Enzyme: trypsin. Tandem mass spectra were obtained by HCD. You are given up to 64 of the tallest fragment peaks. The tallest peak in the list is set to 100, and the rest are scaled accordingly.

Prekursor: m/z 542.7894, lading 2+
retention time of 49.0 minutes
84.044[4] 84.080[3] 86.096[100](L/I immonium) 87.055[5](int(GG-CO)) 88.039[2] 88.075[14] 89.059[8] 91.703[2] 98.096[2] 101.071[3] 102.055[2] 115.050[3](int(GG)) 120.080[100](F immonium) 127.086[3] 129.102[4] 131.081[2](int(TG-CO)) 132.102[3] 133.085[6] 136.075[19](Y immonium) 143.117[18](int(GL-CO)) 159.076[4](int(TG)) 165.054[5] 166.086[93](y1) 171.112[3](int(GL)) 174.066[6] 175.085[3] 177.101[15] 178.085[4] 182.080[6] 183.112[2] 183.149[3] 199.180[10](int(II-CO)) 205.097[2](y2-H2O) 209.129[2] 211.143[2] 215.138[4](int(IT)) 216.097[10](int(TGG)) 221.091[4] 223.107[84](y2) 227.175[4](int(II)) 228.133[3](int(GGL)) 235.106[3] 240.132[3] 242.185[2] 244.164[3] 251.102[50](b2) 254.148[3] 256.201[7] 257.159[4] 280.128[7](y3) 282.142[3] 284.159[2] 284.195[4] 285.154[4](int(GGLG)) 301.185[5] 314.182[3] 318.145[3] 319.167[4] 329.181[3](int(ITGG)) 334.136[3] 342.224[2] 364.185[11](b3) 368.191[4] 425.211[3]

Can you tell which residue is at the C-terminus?
It is phenylalanine (F).

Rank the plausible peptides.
{"SYIITGGLGGF": "good, 85%"}